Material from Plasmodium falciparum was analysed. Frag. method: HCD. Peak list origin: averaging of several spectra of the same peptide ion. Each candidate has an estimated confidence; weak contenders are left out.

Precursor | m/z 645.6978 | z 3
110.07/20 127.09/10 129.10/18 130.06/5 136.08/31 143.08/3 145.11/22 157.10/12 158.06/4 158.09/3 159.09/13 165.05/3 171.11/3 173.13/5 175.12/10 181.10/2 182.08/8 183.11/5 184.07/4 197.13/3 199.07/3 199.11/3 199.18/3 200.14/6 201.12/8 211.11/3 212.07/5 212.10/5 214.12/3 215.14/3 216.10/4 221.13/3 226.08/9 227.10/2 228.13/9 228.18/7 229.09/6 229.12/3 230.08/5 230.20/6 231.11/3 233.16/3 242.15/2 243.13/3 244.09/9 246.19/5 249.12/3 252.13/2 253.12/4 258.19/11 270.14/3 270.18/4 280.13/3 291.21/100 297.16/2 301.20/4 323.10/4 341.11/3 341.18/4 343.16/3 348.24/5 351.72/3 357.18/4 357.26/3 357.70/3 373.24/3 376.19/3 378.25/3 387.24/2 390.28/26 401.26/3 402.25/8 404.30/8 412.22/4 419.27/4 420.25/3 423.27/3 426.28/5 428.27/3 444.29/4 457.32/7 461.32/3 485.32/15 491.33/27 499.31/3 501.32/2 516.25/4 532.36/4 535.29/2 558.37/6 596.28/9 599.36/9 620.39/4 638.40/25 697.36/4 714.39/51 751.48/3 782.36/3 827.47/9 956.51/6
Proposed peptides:
1. [+144.1021]-ININDIENNLFTVK[+144.1021], 0.99
PTMs: an iTRAQ 4-plex tag on the N-terminus and an iTRAQ 4-plex tag on K14; Elemental formula: C81[13C]6H143N21[15N]2O26; Monoisotopic mass: 1934.0717 Da
Fragment annotation:
- y1, 291.21
- y2, 390.28
- y3, 491.33
- y4, 638.40
- y5, 751.48
- b1, 258.19
- b3, 485.32
- b4, 599.36
- b5, 714.39
- b6, 827.47
- b7, 956.51
- y4-H2O, 620.39
- b5-NH3, 697.36
- a1, 230.20
- a3, 457.32
- internal TV-CO, 173.13
- internal TV-H2O, 183.11
- internal NI-CO, 200.14
- internal TV, 201.12
- internal IE-CO, 215.14
- internal EN-CO, 216.10
- internal FT-CO, 221.13
- internal EN-H2O, 226.08
- internal NI, 228.13
- internal NN, 229.09
- internal DI, 229.12
- internal ND, 230.08
- internal FT-H2O, 231.11
- internal IE, 243.13
- internal EN, 244.09
- internal FT, 249.12
- internal IND, 343.16
- internal IEN, 357.18
- tag ion, 145.11